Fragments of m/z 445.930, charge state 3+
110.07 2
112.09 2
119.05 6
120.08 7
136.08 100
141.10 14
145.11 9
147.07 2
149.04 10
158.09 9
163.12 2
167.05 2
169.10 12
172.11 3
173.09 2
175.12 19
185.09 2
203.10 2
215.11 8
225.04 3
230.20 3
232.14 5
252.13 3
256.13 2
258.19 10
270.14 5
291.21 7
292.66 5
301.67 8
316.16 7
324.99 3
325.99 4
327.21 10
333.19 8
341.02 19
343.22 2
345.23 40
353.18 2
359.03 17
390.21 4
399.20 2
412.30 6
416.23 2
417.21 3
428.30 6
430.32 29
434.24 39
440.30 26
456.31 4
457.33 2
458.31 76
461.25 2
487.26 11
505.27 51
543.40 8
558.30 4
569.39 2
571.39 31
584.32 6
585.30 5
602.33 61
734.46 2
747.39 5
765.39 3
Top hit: [+144.1021]-LSILYPATTGR (99%)
Calculated mass: 1334.7680 Da
Bonds covered: 10 of 10
Protein match: Peroxiredoxin-6 (Prdx6, O08709)
Protein positions: 145-155
Peaks accounted for:
mz,ion
175.12,y1
232.14,y2
333.19,y3
434.24,y4
505.27,y5
602.33,y6
301.67,y6++
765.39,y7
258.19,b1
345.23,b2
458.31,b3
571.39,b4
734.46,b5
158.09,y1-NH3
215.11,y2-NH3
316.16,y3-NH3
416.23,y4-H2O
417.21,y4-NH3
487.26,y5-H2O
584.32,y6-H2O
585.30,y6-NH3
292.66,y6-H2O++
327.21,b2-H2O
440.30,b3-H2O
230.20,a1
430.32,a3
543.40,a4
141.10,internal PA-CO
169.10,internal PA
173.09,internal AT
185.09,internal TT-H2O
203.10,internal TT
252.13,internal PAT-H2O
270.14,internal PAT
112.09,Imm-R-NH3
136.08,Imm-Y
145.11,whole tag

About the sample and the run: The sample was taken from Mus musculus. Proteolysis: trypsin. Mass spectrometer: Q Exactive.